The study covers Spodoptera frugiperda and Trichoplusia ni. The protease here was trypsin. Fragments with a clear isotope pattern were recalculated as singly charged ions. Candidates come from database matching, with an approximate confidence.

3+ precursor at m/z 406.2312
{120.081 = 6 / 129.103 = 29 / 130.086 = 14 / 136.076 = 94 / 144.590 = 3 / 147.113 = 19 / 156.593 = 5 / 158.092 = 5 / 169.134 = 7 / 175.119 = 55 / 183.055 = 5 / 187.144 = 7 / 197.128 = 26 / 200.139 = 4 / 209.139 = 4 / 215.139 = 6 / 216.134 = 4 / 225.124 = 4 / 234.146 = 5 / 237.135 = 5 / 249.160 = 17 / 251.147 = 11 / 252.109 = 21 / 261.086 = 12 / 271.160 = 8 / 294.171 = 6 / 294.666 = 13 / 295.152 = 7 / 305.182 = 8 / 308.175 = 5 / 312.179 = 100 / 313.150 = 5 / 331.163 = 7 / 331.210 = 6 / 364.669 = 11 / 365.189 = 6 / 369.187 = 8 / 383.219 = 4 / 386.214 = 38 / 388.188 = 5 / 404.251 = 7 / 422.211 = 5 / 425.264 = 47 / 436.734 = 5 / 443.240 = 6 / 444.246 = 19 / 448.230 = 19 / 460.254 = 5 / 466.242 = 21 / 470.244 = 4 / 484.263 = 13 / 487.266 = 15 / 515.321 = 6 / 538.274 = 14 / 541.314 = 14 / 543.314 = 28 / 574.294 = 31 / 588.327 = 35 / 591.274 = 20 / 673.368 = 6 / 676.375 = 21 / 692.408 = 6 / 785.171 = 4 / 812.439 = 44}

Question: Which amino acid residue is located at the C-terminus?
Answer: Lysine, written K.

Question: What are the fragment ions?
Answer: {"y1 +K": 147.113, "y2 +S": 234.146, "y3 +A": 305.182, "y4 +V": 404.251, "y5 +H": 541.314, "y5++": 271.160, "b2 +HN": 252.109, "b3 +I": 365.189, "b4 +T": 466.242, "b6 +PL": 676.375, "y1-H2O": 129.103, "y1-NH3": 130.086, "y2-H2O": 216.134, "b4-H2O": 448.230}

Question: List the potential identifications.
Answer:
* HNITPLHVASK | secure, 99%

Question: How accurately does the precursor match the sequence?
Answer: Referenced to the computed m/z of 406.2314, the error is -0.5 ppm.

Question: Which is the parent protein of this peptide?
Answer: Ankyrin-3 isoform X1 (LOC118280717, A0A9R0DXM4, Spodoptera frugiperda), residues 263 to 273 (shared; other genes: 2).

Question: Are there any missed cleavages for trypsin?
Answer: None.